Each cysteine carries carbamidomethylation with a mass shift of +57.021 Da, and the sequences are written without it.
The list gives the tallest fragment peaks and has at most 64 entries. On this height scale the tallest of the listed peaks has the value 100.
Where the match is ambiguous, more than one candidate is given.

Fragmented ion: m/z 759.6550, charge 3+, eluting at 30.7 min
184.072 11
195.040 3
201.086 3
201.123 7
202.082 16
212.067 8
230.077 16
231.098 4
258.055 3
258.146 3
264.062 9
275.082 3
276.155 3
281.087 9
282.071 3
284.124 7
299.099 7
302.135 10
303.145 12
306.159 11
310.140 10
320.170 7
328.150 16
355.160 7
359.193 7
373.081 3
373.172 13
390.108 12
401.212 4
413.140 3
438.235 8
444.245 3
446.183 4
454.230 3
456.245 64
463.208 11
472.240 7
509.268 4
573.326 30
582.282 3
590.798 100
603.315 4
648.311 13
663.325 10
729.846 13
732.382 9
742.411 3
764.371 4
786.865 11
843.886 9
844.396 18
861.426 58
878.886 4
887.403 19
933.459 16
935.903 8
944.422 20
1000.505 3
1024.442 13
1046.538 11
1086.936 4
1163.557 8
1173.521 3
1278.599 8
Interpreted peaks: {"201.123": "int. SI", "202.082": "a2", "212.067": "b2-H2O", "230.077": "b2", "258.146": "int. SIG", "275.082": "int. CN", "320.170": "int. YR", "359.193": "int. TSIG", "373.081": "b3-NH3", "390.108": "b3", "446.183": "y4-NH3", "456.245": "int. PTSIG", "463.208": "y4", "509.268": "y9 2+", "582.282": "y10-NH3 2+", "590.798": "y10 2+", "648.311": "y11 2+", "663.325": "y6", "729.846": "y12 2+", "764.371": "y7", "786.865": "y13 2+", "843.886": "y14 2+", "844.396": "y8-NH3", "861.426": "y8", "878.886": "y15-NH3 2+", "887.403": "y15 2+", "935.903": "y16-NH3 2+", "944.422": "y16 2+", "1000.505": "y9-NH3", "1024.442": "y17 2+", "1163.557": "y10-NH3", "1278.599": "y11-NH3"}
Interpretation: NDCNSNNYDYRPTSIGCAR (99%)
Calculated mass: 2275.9335 Da
Residues whose order the peaks leave open: N1-D2, S14-I15, G16-R19

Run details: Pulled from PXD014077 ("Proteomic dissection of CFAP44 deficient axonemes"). The analysed material came from Leishmania mexicana MHOM/GT/2001/U1103. The proteins underwent trypsin digestion. The mass spectrometer used was Q Exactive, with HCD as the fragmentation method.